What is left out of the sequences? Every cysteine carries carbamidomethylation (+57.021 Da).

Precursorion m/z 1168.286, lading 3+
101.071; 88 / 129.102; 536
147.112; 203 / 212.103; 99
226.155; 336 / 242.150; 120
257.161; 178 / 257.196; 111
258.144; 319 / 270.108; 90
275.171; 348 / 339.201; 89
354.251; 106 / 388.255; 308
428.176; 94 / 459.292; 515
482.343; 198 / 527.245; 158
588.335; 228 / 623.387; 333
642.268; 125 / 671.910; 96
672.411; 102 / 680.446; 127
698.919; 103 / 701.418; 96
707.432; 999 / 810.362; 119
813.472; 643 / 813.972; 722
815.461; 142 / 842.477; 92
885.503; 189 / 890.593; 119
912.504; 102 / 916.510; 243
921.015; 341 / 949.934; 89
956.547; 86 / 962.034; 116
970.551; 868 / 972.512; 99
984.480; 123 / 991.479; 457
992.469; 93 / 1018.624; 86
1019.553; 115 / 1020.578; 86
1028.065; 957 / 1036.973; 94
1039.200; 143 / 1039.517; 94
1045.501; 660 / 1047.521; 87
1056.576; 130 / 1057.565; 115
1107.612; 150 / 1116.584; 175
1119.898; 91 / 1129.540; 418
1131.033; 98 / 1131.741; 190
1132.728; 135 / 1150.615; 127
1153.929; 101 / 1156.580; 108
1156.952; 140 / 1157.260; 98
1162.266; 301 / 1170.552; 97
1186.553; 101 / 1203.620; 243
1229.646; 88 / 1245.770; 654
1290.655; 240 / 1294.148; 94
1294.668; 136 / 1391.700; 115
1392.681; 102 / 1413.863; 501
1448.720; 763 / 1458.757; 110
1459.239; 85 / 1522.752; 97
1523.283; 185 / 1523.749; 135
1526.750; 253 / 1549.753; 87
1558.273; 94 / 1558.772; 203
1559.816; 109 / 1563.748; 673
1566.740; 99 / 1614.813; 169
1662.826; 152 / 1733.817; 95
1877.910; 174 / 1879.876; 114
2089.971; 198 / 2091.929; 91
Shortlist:
- PKKKPTPIQLNPAPDGSAVN(deam)GTSSAETNLEALQK (almost certain, 99%)
Modifications: deamidation on N20
Elemental formula: C151H252N42O53
Theoretical neutral mass: 3501.8315 Da
Share of listed intensity explained: 75%
Protein: Dual specificity mitogen-activated protein kinase kinase 1 (MAP2K1, Q02750)
Taxon: Homo sapiens
Precursor neutral mass: 3501.836 Da
Peak labels:
147.112,y1
275.171,y2
388.255,y3
459.292,y4
588.335,y5
701.418,y6
815.461,y7
916.510,y8
1116.584,y10
1203.620,y11
1290.655,y12
1391.700,y13
1448.720,y14
1563.748,y15
1662.826,y16
1877.910,y19
2089.971,y21
1045.501,y21++
1129.540,y23++
1186.553,y24++
226.155,b2
354.251,b3
482.343,b4
680.446,b6
890.593,b8
1245.770,b11
623.387,b11++
671.910,b12++
1413.863,b13
707.432,b13++
813.472,b15++
885.503,b17++
921.015,b18++
970.551,b19++
1028.065,b20++
1056.576,b21++
1150.615,b23++
1229.646,b25++
129.102,y1-H2O
257.161,y2-H2O
258.144,y2-NH3
1036.973,y21-NH3++
698.919,b13-NH3++
912.504,b18-NH3++
962.034,b19-NH3++
1019.553,b20-NH3++
1162.266,parent-H2O+++
212.103,internal-NP
242.150,internal-IQ
257.196,internal-KK
270.108,internal-PDG
339.201,internal-PIQ
428.176,internal-PDGSA
527.245,internal-PDGSAV
101.071,imm(Q)
672.411,b12++ isotope
813.972,b15++ isotope

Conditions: The specimen is from Homo sapiens. enzyme=trypsin. The fragmentation method was HCD.